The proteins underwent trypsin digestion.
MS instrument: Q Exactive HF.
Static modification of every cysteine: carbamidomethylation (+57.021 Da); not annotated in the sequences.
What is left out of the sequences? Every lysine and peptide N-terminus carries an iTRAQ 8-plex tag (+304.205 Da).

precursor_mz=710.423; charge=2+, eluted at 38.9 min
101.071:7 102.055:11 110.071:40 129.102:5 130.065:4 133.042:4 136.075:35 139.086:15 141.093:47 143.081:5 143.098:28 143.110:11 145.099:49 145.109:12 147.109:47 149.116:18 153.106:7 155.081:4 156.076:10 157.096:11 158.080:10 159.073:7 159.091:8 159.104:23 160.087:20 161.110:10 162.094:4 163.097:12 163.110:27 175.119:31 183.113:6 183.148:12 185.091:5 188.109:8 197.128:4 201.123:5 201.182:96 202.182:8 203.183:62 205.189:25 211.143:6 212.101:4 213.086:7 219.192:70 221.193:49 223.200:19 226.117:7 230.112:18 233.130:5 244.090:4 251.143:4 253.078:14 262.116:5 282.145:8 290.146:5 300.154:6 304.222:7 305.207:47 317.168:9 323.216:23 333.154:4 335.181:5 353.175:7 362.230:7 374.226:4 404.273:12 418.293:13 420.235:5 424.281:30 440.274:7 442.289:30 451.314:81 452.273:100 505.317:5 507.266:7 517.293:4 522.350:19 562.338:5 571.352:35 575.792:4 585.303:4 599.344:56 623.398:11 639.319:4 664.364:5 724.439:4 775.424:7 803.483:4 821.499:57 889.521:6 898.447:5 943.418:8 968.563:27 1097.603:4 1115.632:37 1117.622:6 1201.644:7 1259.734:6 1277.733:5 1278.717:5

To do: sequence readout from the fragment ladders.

Precursor neutral mass is 1418.831 Da (m/z 710.423, charge state 2+).

y series, read from the C-terminus, starting from water plus a proton (19.018):
y1 451.314: +432.296 = K(+304.21)
y2 522.350: +71.036 = A
y3 623.398: +101.048 = T
y4 724.439: +101.041 = T
y5 821.499: +97.060 = P
y6 968.563: +147.064 = F
Going from the last y ion to the whole peptide (MH+): 451.28 = F with the terminal +304.21

Reading from the N-terminal end, the b series starts at a proton (1.007):
b1 452.273: +451.266 = F with the terminal +304.21
b2 599.344: +147.071 = F

The peptide in the match is FFPTTAK, at 1418.838 Da by calculation.

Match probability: 99%
Fragment matches: 451.314 (y1); 522.350 (y2); 623.398 (y3); 724.439 (y4); 821.499 (y5); 968.563 (y6); 452.273 (b1); 599.344 (b2); 803.483 (y5-H2O); 424.281 (a1); 571.352 (a2); 300.154 (int. PTT)